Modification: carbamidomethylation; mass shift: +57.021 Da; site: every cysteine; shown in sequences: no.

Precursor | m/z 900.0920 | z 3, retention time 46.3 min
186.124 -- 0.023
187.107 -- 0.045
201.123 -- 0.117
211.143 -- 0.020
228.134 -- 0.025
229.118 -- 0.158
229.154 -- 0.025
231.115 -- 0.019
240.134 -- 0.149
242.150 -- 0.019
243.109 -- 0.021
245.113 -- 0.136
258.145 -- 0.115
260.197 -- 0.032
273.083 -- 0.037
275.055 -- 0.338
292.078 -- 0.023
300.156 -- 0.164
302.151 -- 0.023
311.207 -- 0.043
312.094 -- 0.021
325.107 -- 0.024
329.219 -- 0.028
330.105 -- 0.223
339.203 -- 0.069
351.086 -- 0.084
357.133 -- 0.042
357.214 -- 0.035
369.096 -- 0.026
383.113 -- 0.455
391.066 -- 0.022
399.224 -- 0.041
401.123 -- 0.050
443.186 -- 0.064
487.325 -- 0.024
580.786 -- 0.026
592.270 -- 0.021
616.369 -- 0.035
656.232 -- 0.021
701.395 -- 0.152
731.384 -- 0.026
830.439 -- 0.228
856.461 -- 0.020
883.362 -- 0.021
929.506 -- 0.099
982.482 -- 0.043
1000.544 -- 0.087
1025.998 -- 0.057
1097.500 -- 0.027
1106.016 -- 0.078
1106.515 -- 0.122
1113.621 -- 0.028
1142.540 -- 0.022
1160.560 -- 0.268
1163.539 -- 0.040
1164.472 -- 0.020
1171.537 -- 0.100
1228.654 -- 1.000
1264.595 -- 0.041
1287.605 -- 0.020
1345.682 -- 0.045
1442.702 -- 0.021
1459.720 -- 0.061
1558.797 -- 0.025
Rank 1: VASVMCSYNQVNGKPTCADENLLK - 99%
PTMs: only the fixed ones; Precursor mass error: -0.7 ppm; Bonds covered: 13 of 23; Precursor neutral mass: 2697.254 Da
Peak identities: y10 (1160.560); b3-18 (240.134); y19^2 M+1 (1106.515); b3 (258.145); y20^2 (1171.537); y19^2 (1106.016); b4-18 (339.203); y13 (1459.720); y18^2 (1025.998); y12 (1345.682); y17^2 (982.482); y22^2 (1264.595); b4 (357.214); y5 (616.369); y2 (260.197); a4 (329.219); y19-17^2 (1097.500); y10^2 (580.786); y14 (1558.797); y4 (487.325); y10-18 (1142.540); y13-17 (1442.702)

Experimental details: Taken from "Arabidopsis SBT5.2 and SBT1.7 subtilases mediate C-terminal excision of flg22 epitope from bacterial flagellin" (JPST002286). Sample details: organism: Arabidopsis thaliana; strain: Columbia; material: leaf apoplastic fluid; genotype: wild type; extract: Lys-C/trypsin digest. Protease: trypsin. MS/MS on Q Exactive, fragmentation by HCD.